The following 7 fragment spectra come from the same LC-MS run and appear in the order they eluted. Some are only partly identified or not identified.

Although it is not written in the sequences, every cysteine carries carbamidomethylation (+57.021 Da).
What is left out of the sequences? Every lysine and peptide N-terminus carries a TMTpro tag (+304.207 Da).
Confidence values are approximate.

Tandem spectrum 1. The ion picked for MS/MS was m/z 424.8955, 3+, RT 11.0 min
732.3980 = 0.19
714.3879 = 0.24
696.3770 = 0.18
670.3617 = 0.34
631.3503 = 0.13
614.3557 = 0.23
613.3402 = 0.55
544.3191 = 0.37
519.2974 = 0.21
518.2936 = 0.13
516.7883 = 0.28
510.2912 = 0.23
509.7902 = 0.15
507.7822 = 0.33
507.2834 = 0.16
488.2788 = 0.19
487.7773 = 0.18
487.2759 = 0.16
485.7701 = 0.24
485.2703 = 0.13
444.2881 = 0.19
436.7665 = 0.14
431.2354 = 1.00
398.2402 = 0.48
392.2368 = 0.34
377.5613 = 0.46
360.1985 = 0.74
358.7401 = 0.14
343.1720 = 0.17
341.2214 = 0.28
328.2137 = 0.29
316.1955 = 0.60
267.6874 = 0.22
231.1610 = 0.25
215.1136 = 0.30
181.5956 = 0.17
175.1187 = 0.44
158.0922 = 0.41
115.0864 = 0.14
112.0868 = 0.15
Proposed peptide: RTS(ph)LAGAGR (0.65); alternatively RT(ph)SLAGAGR (0.30)
Peak labels, taking the likeliest candidate: [(112.0868, "R-NH3 immonium"), (158.0922, "y1-NH3"), (175.1187, "y1"), (215.1136, "y2-NH3"), (231.1610, "b1(2+)"), (316.1955, "b3-H3PO4(2+)"), (343.1720, "y4-NH3"), (360.1985, "y4"), (392.2368, "p-H3PO4(3+)"), (431.2354, "y5"), (436.7665, "b6-H3PO4(2+)"), (544.3191, "y6"), (613.3402, "y7-H3PO4"), (714.3879, "y8-H3PO4")]

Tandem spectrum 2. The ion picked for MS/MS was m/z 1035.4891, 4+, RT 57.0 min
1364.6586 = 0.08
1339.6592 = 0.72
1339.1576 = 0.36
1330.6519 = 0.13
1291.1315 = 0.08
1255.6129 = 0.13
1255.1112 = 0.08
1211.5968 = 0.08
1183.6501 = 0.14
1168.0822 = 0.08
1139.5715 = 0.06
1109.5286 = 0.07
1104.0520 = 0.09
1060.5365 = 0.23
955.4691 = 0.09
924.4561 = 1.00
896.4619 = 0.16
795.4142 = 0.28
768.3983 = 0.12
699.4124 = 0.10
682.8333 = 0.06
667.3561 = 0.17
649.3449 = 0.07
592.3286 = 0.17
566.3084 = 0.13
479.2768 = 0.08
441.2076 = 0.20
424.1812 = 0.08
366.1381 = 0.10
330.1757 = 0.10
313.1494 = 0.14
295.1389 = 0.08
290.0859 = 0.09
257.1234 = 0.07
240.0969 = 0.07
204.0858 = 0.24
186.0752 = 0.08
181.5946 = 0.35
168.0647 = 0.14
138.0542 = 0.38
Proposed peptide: SSSTQEPSQQPASSGASPLSASEGPES(ph)PGSSRPSVAGLR (0.85)
Monoisotopic mass: 4137.9413 Da | Error: -3.4 ppm | Order not shown by the fragments: S1-S2, P7-Q10, P11-S17, P18-S27, P28-R32, P33-R39
Peak labels: [(257.1234, "int. QQ"), (295.1389, "int. PSQ-H2O"), (313.1494, "int. PSQ"), (441.2076, "int. PSQQ"), (479.2768, "b2"), (566.3084, "b3"), (592.3286, "y12(2+)"), (649.3449, "b4-H2O"), (667.3561, "b4"), (699.4124, "y7"), (768.3983, "y16-H3PO4(2+)"), (795.4142, "b5"), (896.4619, "a6"), (924.4561, "b6"), (955.4691, "y20-H3PO4(2+)"), (1060.5365, "y22-H3PO4(2+)"), (1104.0520, "y23-H3PO4(2+)"), (1109.5286, "y22(2+)"), (1139.5715, "y24-H3PO4(2+)"), (1168.0822, "y25-H3PO4(2+)"), (1183.6501, "y12"), (1211.5968, "y26-H3PO4(2+)"), (1255.1112, "y27-H3PO4(2+)"), (1255.6129, "y27-H3PO4(2+) isotope"), (1339.1576, "y29-H3PO4(2+)"), (1339.6592, "y29-H3PO4(2+) isotope"), (1364.6586, "b10")]

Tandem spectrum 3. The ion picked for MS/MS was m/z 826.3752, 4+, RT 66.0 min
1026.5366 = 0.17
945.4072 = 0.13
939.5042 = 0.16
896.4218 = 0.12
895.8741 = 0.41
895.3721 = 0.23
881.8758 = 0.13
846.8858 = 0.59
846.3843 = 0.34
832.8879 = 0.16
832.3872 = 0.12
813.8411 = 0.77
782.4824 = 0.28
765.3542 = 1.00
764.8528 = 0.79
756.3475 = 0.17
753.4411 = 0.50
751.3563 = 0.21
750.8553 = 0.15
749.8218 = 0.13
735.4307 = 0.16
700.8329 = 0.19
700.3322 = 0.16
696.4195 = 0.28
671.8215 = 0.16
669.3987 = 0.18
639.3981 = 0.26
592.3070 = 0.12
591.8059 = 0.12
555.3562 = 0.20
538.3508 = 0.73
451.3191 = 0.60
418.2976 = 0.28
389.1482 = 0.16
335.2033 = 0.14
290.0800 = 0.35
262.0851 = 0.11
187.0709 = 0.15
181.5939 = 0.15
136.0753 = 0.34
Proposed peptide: IHNLS(ph)ESDCGEYVCEVSGEGGTSK (0.60); alternatively IHNLSES(ph)DCGEYVCEVSGEGGTSK (0.35)
Peak labels, taking the likeliest candidate: [(136.0753, "Y immonium"), (187.0709, "int. GE"), (262.0851, "int. CE-CO"), (290.0800, "int. CE"), (335.2033, "b3(2+)"), (389.1482, "int. VCE"), (418.2976, "b1"), (451.3191, "y1"), (538.3508, "y2"), (555.3562, "b2"), (591.8059, "b8-H3PO4(2+)"), (592.3070, "b8-H3PO4(2+) isotope"), (639.3981, "y3"), (669.3987, "b3"), (671.8215, "b9-H3PO4(2+)"), (696.4195, "y4"), (700.3322, "b10-H3PO4(2+)"), (700.8329, "b10-H3PO4(2+) isotope"), (735.4307, "y5-H2O"), (753.4411, "y5"), (764.8528, "b11-H3PO4(2+)"), (765.3542, "b11-H3PO4(2+) isotope"), (782.4824, "b4"), (813.8411, "b11(2+)"), (846.3843, "b12-H3PO4(2+)"), (846.8858, "b12-H3PO4(2+) isotope"), (895.3721, "b12(2+)"), (895.8741, "b12(2+) isotope"), (939.5042, "y7"), (1026.5366, "y8")]

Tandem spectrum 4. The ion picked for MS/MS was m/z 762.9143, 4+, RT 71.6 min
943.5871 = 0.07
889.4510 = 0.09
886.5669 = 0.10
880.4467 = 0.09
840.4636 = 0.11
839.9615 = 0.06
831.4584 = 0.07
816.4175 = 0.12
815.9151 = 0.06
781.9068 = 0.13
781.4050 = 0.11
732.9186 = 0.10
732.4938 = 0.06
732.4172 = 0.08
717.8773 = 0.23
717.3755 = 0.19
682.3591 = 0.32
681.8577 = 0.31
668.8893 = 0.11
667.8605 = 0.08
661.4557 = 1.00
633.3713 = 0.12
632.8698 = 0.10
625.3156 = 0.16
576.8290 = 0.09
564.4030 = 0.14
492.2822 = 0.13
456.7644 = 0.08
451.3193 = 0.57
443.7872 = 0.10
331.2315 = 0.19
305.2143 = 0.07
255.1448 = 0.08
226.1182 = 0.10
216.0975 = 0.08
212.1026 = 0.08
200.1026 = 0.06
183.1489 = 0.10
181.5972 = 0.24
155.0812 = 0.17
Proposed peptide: S(ph)PRPTSAPAIAQSQVTEGPGAPIK (0.50); alternatively SPRPTS(ph)APAIAQSQVTEGPGAPIK (0.35); alternatively SPRPT(ph)SAPAIAQSQVTEGPGAPIK (0.10)
Peak labels, taking the likeliest candidate: [(155.0812, "int. GP"), (200.1026, "int. AQ"), (212.1026, "int. GPG"), (216.0975, "int. QS"), (226.1182, "int. PGA"), (305.2143, "tag ion"), (331.2315, "y3(2+)"), (443.7872, "y6(2+)"), (451.3193, "y1"), (456.7644, "b6-H3PO4(2+)"), (492.2822, "b7-H3PO4(2+)"), (564.4030, "y2"), (625.3156, "b9(2+)"), (632.8698, "b10-H3PO4(2+)"), (633.3713, "b10-H3PO4(2+) isotope"), (661.4557, "y3"), (681.8577, "b10(2+)"), (682.3591, "b10(2+) isotope"), (717.3755, "b11(2+)"), (717.8773, "b11(2+) isotope"), (732.4172, "b12-H3PO4(2+)"), (732.4938, "y4"), (732.9186, "b12-H3PO4(2+) isotope"), (781.4050, "b12(2+)"), (781.9068, "b12(2+) isotope"), (815.9151, "b13-H2O(2+)"), (816.4175, "b13-H2O(2+) isotope"), (839.9615, "b14-H3PO4(2+)"), (840.4636, "b14-H3PO4(2+) isotope"), (886.5669, "y6"), (943.5871, "y7")]

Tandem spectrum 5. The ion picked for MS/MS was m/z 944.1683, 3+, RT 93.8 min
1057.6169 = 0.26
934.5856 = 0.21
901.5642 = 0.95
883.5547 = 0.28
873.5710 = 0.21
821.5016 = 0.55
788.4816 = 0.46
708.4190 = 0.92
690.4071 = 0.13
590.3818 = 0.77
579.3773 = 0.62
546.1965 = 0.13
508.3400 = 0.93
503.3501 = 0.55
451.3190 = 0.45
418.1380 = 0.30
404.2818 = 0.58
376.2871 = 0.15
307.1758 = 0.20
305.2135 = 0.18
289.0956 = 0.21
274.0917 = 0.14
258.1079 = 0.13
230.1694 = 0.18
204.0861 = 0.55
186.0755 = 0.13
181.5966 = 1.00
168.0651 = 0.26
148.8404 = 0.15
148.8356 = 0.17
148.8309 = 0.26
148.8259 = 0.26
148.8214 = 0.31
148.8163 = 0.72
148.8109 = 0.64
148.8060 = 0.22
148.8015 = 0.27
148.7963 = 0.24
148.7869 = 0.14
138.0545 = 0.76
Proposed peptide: VVSPTISS(ph)PVCQEQLIEAGK (0.80); alternatively VVSPTIS(ph)SPVCQEQLIEAGK (0.15)
Peak labels, taking the likeliest candidate: [(258.1079, "int. QE"), (289.0956, "int. CQ"), (305.2135, "tag ion"), (376.2871, "a1"), (404.2818, "b1"), (418.1380, "int. CQE"), (451.3190, "y1"), (503.3501, "b2"), (508.3400, "y2"), (546.1965, "int. CQEQ"), (579.3773, "y3"), (590.3818, "b3"), (690.4071, "y4-H2O"), (708.4190, "y4"), (788.4816, "b5"), (821.5016, "y5"), (873.5710, "a6"), (883.5547, "b6-H2O"), (901.5642, "b6"), (934.5856, "y6"), (1057.6169, "b8-H3PO4")]

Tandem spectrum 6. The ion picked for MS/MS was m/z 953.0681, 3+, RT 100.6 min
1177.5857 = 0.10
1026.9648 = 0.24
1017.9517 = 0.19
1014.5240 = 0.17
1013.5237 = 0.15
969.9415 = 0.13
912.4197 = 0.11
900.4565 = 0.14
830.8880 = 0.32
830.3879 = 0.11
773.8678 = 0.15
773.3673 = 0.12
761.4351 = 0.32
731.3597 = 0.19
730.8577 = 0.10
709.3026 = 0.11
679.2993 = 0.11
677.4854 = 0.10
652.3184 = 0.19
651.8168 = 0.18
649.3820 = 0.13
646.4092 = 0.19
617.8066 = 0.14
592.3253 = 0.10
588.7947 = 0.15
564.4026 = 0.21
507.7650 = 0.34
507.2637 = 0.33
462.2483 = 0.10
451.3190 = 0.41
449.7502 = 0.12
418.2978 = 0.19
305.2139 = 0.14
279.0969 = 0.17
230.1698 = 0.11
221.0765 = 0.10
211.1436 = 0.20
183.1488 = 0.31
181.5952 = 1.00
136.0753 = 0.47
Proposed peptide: LLDDHDYGS(ph)WGNYNNPLYDDS (0.99)
Monoisotopic mass: 2856.1877 Da | Error: -1.8 ppm | Order not shown by the fragments: L2-D3, G8-N15, P16-D19, D20-S21
Peak labels: [(136.0753, "Y immonium"), (221.0765, "y2"), (305.2139, "tag ion"), (418.2978, "b1"), (449.7502, "b5(2+)"), (507.2637, "b6(2+)"), (507.7650, "b6(2+) isotope"), (588.7947, "b7(2+)"), (646.4092, "b3"), (651.8168, "b9-H3PO4(2+)"), (652.3184, "b9-H3PO4(2+) isotope"), (709.3026, "y6"), (761.4351, "b4"), (773.3673, "b11-H3PO4(2+)"), (773.8678, "b11-H3PO4(2+) isotope"), (830.3879, "b12-H3PO4(2+)"), (1013.5237, "b6"), (1014.5240, "b6 isotope")]

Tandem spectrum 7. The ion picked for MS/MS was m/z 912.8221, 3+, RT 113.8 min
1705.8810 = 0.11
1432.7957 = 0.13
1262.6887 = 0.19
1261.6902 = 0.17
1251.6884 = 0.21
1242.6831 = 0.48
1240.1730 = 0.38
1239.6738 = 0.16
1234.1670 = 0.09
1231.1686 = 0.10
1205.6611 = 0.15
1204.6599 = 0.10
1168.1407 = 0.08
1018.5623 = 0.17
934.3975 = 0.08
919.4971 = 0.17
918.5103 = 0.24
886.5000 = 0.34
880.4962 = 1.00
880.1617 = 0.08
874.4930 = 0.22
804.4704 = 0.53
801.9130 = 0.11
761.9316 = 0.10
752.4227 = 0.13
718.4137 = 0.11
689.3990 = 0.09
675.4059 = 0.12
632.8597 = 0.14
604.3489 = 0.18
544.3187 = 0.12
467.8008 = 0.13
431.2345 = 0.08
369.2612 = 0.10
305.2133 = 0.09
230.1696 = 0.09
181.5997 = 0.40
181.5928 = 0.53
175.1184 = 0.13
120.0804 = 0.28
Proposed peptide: KQS(ph)GSEGLGSVVDFLLANAR (0.90); alternatively KQSGS(ph)EGLGSVVDFLLANAR (0.05)
Monoisotopic mass: 2735.4504 Da | Error: -2.2 ppm | Order not shown by the fragments: Q2-L8, S10-V11, F14-L15, A17-A19
Peak labels, taking the likeliest candidate: [(120.0804, "F immonium"), (175.1184, "y1"), (305.2133, "tag ion"), (369.2612, "b1(2+)"), (431.2345, "y4"), (467.8008, "b3-H3PO4(2+)"), (544.3187, "y5"), (604.3489, "b6-H3PO4(2+)"), (632.8597, "b7-H3PO4(2+)"), (689.3990, "b8-H3PO4(2+)"), (804.4704, "y7"), (880.1617, "p-H3PO4(3+)"), (919.4971, "y8"), (1018.5623, "y9"), (1204.6599, "y11"), (1261.6902, "y12"), (1262.6887, "y12 isotope")]

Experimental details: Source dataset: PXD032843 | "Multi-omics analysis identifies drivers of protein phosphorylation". Sample source (organism): Mus musculus. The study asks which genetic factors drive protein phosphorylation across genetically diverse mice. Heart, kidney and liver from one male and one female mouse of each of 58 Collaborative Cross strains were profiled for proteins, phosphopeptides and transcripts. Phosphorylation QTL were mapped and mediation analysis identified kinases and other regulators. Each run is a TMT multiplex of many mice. Experimental condition: strain: Collaborative Cross strains (mixed in multiplex); material: heart; treatment: fasted 6 hours; extract: Fe-NTA phosphopeptide enrichment; multiplexed samples: male and female mice of 58 Collaborative Cross strains plus pooled reference. enzyme=trypsin. Spectra were acquired by HCD fragmentation.